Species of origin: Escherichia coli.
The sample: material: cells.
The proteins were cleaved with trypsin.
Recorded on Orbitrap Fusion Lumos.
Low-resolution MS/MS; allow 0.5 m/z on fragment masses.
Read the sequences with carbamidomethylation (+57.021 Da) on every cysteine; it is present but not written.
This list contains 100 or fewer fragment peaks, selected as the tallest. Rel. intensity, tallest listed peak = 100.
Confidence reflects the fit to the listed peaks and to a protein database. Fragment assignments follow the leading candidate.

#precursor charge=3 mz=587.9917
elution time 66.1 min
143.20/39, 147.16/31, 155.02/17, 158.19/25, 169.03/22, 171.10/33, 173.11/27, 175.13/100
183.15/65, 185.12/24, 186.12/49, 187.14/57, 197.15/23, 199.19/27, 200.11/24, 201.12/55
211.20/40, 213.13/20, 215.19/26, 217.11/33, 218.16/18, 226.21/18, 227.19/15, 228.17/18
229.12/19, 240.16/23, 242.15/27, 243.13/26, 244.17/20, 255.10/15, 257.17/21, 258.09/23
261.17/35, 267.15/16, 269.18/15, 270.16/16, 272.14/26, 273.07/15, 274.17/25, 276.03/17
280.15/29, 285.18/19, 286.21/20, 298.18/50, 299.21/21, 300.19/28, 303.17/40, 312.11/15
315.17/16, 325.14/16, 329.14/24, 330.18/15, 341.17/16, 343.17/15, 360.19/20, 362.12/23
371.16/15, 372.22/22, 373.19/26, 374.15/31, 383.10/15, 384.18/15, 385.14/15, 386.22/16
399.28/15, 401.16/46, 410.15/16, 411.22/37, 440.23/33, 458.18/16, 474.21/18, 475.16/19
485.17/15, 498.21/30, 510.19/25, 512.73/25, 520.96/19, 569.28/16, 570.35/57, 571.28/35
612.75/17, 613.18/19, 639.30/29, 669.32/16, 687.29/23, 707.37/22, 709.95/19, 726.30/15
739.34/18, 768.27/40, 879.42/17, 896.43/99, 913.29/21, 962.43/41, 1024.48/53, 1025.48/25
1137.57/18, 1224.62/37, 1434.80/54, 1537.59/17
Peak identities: y1 175.13, y7 896.43, y12 1434.80, y8 1024.48, y6 768.27, b2 143.20, y10 1224.62, y3 411.22, b10²⁺ 498.21, y5 639.30, y8²⁺ 512.73, y2 274.17, y8 13C 1025.48, y4 or a6 510.19, y2-NH3 257.17, y9 1137.57, y7-NH3 879.42, y10²⁺ 612.75, y9²⁺ 569.28, y11²⁺ 669.32
Best candidate: AAGQPLSIKQEEVHVR
Match probability: 99%
Modified residues: none | Precursor error: -0.0 ppm | Protein: Biotin carboxylase (accC, Q8X9B6) | Protein's organism: Escherichia coli | Measured neutral mass: 1760.953 Da | Residues the ladder does not order: G3-Q4, E12-V13